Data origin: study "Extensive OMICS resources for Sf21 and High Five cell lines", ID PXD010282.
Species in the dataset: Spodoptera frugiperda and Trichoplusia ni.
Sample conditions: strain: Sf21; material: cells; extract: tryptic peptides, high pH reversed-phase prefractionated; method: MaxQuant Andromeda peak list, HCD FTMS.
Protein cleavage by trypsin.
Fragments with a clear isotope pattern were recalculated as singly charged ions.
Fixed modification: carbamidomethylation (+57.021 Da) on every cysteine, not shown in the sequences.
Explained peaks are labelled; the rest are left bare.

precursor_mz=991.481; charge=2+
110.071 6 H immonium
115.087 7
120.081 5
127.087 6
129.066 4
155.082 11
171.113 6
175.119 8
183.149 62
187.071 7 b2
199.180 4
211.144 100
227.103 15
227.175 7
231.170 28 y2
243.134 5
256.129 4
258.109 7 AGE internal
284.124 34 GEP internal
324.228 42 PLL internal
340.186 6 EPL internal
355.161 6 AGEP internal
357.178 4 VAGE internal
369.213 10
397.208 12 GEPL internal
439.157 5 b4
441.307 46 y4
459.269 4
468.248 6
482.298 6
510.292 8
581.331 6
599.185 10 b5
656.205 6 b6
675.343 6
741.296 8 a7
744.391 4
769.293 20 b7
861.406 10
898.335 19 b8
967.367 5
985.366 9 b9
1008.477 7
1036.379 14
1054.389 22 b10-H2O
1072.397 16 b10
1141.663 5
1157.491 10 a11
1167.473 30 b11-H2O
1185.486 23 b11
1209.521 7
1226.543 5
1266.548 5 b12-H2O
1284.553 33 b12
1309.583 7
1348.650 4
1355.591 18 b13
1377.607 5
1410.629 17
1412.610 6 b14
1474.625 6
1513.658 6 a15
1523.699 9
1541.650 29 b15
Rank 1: GEDHCGIESSIVAGEPLLV
P(correct): 0.55
Could also be: GEDHCGIESSIVAGEPLIV (confidence 0.40)
These differ only by I and L, which have the same mass.
Precursor neutral mass: 1980.947 Da